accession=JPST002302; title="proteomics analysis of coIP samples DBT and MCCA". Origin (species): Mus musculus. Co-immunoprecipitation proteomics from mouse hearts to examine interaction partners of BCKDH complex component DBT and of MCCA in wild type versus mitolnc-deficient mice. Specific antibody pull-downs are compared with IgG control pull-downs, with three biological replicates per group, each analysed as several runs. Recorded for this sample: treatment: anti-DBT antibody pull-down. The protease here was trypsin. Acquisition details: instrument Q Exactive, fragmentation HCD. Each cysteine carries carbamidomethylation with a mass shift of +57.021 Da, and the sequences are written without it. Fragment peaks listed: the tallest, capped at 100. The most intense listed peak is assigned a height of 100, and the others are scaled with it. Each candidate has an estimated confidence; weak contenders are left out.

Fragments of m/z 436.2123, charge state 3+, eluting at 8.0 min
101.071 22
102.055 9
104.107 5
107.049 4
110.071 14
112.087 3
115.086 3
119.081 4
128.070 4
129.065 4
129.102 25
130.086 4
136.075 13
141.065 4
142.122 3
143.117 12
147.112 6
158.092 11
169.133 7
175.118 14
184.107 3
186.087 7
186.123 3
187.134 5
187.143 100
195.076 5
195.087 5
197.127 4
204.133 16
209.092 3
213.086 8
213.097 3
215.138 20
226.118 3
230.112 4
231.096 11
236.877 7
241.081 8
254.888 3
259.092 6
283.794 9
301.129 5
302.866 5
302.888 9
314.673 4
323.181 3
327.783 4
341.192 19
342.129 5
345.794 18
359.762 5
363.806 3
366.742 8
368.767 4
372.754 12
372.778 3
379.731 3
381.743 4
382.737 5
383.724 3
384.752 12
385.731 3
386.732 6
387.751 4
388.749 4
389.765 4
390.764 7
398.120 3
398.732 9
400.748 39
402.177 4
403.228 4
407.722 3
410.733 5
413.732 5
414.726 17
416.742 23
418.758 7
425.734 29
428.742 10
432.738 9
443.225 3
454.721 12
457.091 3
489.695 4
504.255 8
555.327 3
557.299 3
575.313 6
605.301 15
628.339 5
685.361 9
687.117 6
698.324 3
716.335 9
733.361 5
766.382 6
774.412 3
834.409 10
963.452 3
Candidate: TLEETQTYHGK, probability 99%
Monoisotopic mass: 1305.6201 Da; Precursor mass error: -3.8 ppm; Intensity explained: 37%; Protein match: Myomesin-1 (Myom1, Q62234); Species: Mus musculus; Order not fixed by the main ion series: T1-L2
Interpreted peaks: a2 (187.14), y1-H2O (129.10), Q immonium (101.07), b2 (215.14), y3 (341.19), y2 (204.13), y5 (605.30), H immonium (110.07), Y immonium (136.08), y7 (834.41), E immonium (102.06), y6-NH3 (716.34), y4 (504.26), y1 (147.11), y6 (733.36), internal TYH (402.18), b2-H2O (197.13), y1-NH3 (130.09), y8 (963.45), y2-H2O (186.12), y3-H2O (323.18)